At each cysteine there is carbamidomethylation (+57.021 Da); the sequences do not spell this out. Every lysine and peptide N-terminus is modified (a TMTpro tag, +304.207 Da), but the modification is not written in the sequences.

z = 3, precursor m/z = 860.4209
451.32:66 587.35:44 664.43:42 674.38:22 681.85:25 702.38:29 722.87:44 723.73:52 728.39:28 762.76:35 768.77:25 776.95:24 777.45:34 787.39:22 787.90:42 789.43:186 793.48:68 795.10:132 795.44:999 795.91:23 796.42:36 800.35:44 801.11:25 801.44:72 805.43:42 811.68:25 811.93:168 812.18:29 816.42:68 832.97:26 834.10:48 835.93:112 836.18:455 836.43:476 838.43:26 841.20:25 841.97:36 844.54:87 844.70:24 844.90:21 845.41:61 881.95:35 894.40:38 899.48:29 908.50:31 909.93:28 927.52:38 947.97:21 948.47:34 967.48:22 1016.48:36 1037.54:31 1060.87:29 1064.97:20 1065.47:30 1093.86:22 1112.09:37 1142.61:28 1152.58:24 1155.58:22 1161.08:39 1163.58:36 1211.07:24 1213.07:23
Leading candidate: AQT(+79.97)DEKT(+79.97)EDENVK
Match confidence: 90%
PTMs: phosphorylation on T3 and phosphorylation on T7 | Elemental formula: C84[13C]21H176N20[15N]6O43P2 | Precursor error: +0.9 ppm | Species: Plasmodium falciparum | Stretches of unproven order: A1-T3, E5-T7, N11-V12
Labelled peaks:
793.48 → y4
451.32 → y1
587.35 → b3-98
800.35 → b4
722.87 → b7-98^2
664.43 → y3
787.90 → b8-98^2+i
777.45 → y8-98^2+i
948.47 → y10^2+i
908.50 → y5
1037.54 → y6
1065.47 → b12^2+i
702.38 → b4-98
776.95 → y8-98^2
787.39 → b8-98^2
844.90 → b9-98^2
947.97 → y10^2
1064.97 → b12^2

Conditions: This sample is of Plasmodium falciparum 3D7 origin. Sample conditions: strain: 3D7; material: schizonts; treatment: compound 2 for 2 h then washout for 15 min; extract: phosphopeptides (SMOAC TiO2 and Fe-NTA), high pH reversed-phase fraction; tmt mix: PKG-GFP control, pkg T695A and pkg T695E lines (rapamycin treated), 3 biological x 2 technical replicates; fraction: 4. Proteolytic enzyme: trypsin. Acquired on Orbitrap Eclipse with CID.